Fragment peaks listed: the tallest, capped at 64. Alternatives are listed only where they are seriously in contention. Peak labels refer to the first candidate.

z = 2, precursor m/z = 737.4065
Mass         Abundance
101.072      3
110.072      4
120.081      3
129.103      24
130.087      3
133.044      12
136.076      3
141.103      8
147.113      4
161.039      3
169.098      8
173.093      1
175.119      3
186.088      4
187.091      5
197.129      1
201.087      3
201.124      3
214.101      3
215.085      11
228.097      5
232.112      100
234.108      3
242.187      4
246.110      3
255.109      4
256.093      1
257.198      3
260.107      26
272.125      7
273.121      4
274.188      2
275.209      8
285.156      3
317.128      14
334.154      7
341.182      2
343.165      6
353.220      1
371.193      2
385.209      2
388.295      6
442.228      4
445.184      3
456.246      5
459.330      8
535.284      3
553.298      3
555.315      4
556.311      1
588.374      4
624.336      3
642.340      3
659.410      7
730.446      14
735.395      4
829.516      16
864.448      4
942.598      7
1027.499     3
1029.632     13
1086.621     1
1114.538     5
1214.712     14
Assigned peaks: 147.113: y1 | 275.209: y2 | 388.295: y3 | 459.330: y4 | 588.374: y5 | 659.410: y6 | 730.446: y7 | 829.516: y8 | 942.598: y9 | 1029.632: y10 | 1214.712: y12 | 260.107: b2 | 317.128: b3 | 445.184: b4 | 129.103: y1-H2O | 130.087: y1-NH3 | 257.198: y2-H2O | 133.044: a1 | 232.112: a2 | 173.093: internal AE-CO | 186.088: internal GQ | 201.087: internal AE | 201.124: internal SI | 242.187: internal LK | 255.109: internal GQS-H2O | 272.125: internal AAE | 273.121: internal GQS | 285.156: internal VGQ | 371.193: internal VAAE | 385.209: internal AEAL | 101.072: imm(Q)
Top hit: C[Carbamidomethyl]VGQSIVAAEALKK, 0.99
Molecular formula: C63H112N18O20S
Theoretical neutral mass: 1472.8021 Da
Error: -2.5 ppm
Share of listed intensity explained: 72%
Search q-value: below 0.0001
From protein: Pyruvate dehydrogenase E1 component subunit beta (ace-3, Q1K937)
Neutral mass: 1472.798 Da
Order not shown by the fragments: C1-V2

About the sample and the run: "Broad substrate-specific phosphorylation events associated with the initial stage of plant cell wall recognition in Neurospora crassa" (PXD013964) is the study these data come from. Organism(s): Neurospora crassa. The sample: strain: FGSC 2489; genotype: wild type; medium: Vogel's salts, pre-grown on 2% sucrose; treatment: cellobiose; dose: 0.5%; time: 2 minute. Protease: trypsin. Mass spectrometer: Q Exactive.